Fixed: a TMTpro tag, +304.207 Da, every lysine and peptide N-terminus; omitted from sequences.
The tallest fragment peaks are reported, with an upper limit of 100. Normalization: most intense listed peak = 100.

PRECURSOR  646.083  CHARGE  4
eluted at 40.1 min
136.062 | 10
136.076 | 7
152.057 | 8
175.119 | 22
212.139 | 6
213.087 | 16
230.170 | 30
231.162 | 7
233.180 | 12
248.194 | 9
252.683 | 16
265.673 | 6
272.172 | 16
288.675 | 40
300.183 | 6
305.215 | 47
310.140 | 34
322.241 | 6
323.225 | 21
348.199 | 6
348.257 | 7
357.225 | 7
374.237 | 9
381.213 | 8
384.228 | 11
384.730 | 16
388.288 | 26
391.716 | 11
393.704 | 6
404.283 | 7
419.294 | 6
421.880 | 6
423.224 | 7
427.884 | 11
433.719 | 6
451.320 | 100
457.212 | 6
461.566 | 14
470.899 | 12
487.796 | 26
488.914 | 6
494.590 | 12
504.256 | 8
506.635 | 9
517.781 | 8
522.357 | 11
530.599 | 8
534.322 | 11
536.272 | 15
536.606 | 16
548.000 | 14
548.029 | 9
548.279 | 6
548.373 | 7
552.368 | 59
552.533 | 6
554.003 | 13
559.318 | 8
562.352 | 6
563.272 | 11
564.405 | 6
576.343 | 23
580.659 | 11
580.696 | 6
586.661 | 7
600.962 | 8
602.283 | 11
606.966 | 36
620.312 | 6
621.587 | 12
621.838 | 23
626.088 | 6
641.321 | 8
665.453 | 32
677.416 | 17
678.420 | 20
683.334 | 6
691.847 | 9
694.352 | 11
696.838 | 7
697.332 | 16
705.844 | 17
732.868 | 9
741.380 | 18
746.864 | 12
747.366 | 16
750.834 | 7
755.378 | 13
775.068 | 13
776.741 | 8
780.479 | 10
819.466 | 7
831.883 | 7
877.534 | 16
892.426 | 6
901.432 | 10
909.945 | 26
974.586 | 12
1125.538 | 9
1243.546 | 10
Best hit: RDHS(+79.97)NNDREVPPDITK
Conf.: high, 99%
Formula: C93[13C]14H176N29[15N]4O38P
Theoretical neutral mass: 2580.2943 Da
Intensity explained: 40%
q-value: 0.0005
Measured neutral mass: 2580.303 Da
Order not shown by the fragments: H3-V10
Peak identities: 231.16 -> b1^2; 288.68 -> b2^2; 305.22 -> whole tag; 310.14 -> int(PPD); 348.20 -> b3-18^2; 391.72 -> b4-98^2; 423.22 -> int(EVPP); 451.32 -> y1; 487.80 -> y6^2; 552.37 -> y2; 559.32 -> b2-17; 563.27 -> b7-98^2; 576.34 -> b2; 621.59 -> precursor-98^4; 621.84 -> precursor-98^4 iso1; 641.32 -> b8-98^2; 665.45 -> y3; 705.84 -> b9-98^2; 755.38 -> b10-98^2; 780.48 -> y4; 877.53 -> y5; 909.95 -> b13-98^2; 974.59 -> y6; 1125.54 -> b7-98

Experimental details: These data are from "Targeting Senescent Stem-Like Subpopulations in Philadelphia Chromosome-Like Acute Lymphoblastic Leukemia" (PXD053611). The sample was prepared from Mus musculus. Digested with trypsin. Fragmentation: HCD; instrument: Q Exactive HF.